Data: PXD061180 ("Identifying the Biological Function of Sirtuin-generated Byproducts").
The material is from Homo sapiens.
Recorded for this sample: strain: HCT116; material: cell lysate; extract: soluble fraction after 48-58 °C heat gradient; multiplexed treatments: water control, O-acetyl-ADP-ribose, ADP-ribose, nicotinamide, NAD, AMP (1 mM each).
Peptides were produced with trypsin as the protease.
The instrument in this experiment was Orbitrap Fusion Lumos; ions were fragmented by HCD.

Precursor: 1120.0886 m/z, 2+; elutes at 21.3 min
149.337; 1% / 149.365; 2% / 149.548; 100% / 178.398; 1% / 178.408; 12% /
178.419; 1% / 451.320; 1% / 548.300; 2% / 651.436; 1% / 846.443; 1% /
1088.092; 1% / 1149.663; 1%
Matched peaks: 451.320 y1 +K(tmtpro), 651.436 y3 +TV, 1149.663 y7, 846.443 y12++, 548.300 b2 +(tmtpro)-EN, 1088.092 prec-CH4SO++
Interpretation: (tmtpro)-ENPPM(ox)NSPC(cam)QITVK(tmtpro)
Probability correct: 0.90
Could also be: none
Elemental formula: C83[13C]14H161N21[15N]4O30S2 | Calculated mass: 2238.1634 Da | Precursor mass error: -0.3 ppm | Share of listed intensity explained: 6% | Bonds covered: 4 of 13 | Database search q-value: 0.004 | Source protein: Ubiquitin carboxyl-terminal hydrolase 16 (USP16, Q9Y5T5) | Protein's organism: Homo sapiens | Stretches of unproven order: E1-N2, P3-S7, P8-I11, T12-V13